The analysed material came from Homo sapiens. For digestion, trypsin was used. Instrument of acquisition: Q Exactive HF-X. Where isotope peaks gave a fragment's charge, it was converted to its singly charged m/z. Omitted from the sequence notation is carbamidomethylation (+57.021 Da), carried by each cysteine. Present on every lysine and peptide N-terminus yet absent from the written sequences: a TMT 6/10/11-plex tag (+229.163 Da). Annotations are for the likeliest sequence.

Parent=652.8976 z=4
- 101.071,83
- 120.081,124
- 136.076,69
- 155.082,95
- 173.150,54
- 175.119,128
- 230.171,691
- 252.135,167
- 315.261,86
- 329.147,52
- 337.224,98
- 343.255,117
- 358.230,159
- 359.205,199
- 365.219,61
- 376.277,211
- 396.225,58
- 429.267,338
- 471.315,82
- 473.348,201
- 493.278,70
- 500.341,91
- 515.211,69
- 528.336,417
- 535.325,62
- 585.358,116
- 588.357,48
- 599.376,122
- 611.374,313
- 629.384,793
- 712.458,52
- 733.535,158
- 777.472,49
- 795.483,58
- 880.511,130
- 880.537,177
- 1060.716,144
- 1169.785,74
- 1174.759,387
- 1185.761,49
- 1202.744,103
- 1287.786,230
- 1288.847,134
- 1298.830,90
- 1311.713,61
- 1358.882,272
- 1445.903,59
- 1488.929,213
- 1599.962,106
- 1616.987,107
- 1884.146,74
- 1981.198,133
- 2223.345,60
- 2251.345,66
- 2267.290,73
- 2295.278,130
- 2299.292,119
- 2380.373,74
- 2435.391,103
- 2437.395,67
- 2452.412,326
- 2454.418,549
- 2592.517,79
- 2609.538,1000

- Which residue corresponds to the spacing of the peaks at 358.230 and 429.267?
  The match is alanine (A): gap 71.037, residue mass 71.037.

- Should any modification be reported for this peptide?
  No, none.

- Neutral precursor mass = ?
  Take the m/z, subtract 1.00728, multiply what remains by 4, and you get 2607.561 Da.

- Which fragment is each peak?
  376.28 y1; 733.54 y2; 473.35 y4++; 1060.72 y5; 1174.76 y6; 1358.88 y8; 2251.35 y17; 358.23 b1; 429.27 b2; 528.34 b3; 629.38 b4; 880.51 b7; 611.37 b4-H2O; 500.34 a3; 252.14 int PPG; 329.15 int QEA; 365.22 int PPGL; 396.23 int PGLQ; 493.28 int PPGLQ; 101.07 immonium Q; 230.17 tag ion

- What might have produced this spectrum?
  * QAVTPPGLQEAINDLVKK (prob. 0.99)

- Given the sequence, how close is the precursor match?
  Compared with the calculated m/z (652.8965), the error amounts to +1.7 ppm.

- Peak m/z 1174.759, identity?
  For m/z 1174.759, the assignment is y6: the last 6 residues (NDLVKK), charge 1+.

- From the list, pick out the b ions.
  b1, b2, b3, b4 and b7.

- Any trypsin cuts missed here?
  1, namely after K17.